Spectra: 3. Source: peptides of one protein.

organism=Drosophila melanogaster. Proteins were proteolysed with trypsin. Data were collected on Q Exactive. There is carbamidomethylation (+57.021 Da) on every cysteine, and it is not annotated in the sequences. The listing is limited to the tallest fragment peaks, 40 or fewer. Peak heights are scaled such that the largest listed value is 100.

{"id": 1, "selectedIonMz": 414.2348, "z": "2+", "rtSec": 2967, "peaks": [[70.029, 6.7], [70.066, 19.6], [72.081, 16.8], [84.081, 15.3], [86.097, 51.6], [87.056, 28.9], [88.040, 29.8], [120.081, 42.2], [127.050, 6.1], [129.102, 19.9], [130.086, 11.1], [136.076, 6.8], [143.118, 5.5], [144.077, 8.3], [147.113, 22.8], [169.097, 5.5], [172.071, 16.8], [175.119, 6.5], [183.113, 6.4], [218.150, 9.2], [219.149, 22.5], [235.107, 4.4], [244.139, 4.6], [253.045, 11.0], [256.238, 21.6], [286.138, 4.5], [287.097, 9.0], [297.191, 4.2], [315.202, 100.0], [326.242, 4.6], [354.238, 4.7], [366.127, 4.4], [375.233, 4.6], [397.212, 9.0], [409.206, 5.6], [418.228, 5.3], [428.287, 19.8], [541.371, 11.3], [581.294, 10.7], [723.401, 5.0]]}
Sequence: NGDLLPAK, probability 0.99
Identified fragments: 315.202: y3 | 86.097: L/I immonium | 88.040: D immonium | 87.056: a1 | 147.113: y1 | 129.102: y1-H2O | 428.287: y4 | 70.066: P immonium | 172.071: b2 | 84.081: K-NH3 immonium | 541.371: y5 | 130.086: y1-NH3 | 218.150: y2 | 287.097: b3 | 144.077: a2 | 169.097: int(PA) | 286.138: int(GDL) | 297.191: y3-H2O

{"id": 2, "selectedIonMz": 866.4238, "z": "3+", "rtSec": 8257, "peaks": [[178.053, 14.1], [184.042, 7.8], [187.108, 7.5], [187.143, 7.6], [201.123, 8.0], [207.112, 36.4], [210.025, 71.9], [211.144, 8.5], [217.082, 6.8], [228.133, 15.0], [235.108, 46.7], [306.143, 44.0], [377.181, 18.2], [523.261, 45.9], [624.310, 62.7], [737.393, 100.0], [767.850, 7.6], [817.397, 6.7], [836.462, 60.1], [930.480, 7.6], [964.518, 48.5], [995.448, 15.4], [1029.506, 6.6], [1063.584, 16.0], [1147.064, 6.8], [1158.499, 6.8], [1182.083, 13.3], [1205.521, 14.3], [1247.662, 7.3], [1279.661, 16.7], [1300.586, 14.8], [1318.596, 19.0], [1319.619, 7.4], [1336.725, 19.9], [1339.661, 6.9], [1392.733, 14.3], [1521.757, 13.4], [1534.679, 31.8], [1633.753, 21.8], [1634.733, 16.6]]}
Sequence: AYAAYAQAEHELTDVQVLTGSGFR, probability 0.99
Identified fragments: 737.393: y7 | 624.310: y6 | 836.462: y8 | 964.518: y9 | 235.108: b2 | 523.261: y5 | 306.143: b3 | 207.112: a2 | 1534.679: b14 | 1633.753: b15 | 1318.596: b12 | 377.181: b4 | 1279.661: y12 | 1063.584: y10 | 228.133: int(VQ) | 1300.586: b12-H2O | 1392.733: y13 | 1205.521: b11 | 1182.083: y22++ | 767.850: b14++ | 217.082: int(TD) | 1029.506: y19++

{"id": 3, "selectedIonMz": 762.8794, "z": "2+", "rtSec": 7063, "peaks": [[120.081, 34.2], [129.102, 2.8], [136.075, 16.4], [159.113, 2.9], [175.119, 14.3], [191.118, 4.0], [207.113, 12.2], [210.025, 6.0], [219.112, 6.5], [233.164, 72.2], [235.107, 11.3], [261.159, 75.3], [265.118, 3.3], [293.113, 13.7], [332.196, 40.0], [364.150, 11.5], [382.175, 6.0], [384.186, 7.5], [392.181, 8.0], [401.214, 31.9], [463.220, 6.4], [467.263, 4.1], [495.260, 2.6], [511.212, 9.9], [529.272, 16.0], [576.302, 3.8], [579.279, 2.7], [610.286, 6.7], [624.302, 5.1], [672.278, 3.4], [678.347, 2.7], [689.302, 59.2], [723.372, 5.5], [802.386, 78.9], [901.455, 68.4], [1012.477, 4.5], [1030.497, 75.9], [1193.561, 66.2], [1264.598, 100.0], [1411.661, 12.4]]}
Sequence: IFAYEVLCQPER, probability 0.99
Identified fragments: 1264.598: y10 | 802.386: y6 | 1030.497: y8 | 261.159: b2 | 233.164: a2 | 901.455: y7 | 1193.561: y9 | 689.302: y5 | 332.196: b3 | 120.081: F immonium | 401.214: y3 | 136.075: Y immonium | 529.272: y4 | 175.119: y1 | 293.113: int(YE) | 1411.661: y11 | 207.113: int(AY-CO) | 364.150: int(AYE) | 235.107: int(AY) | 392.181: int(YEV) | 384.186: y3-NH3 | 219.112: int(FA) | 463.220: int(AYEV) | 382.175: int(FAY) | 723.372: b6 | 624.302: b5 | 467.263: a4 | 191.118: int(FA-CO) | 672.278: y5-NH3 | 265.118: int(YE-CO) | 495.260: b4

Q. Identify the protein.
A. LP03183p (CG32633-RA, D9PTS0).

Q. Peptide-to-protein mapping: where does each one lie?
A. IFAYEVLCQPER (140-151), NGDLLPAK (184-191), AYAAYAQAEHELTDVQVLTGSGFR (199-222).

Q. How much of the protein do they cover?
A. Together they cover 44 out of 290 residues (15%).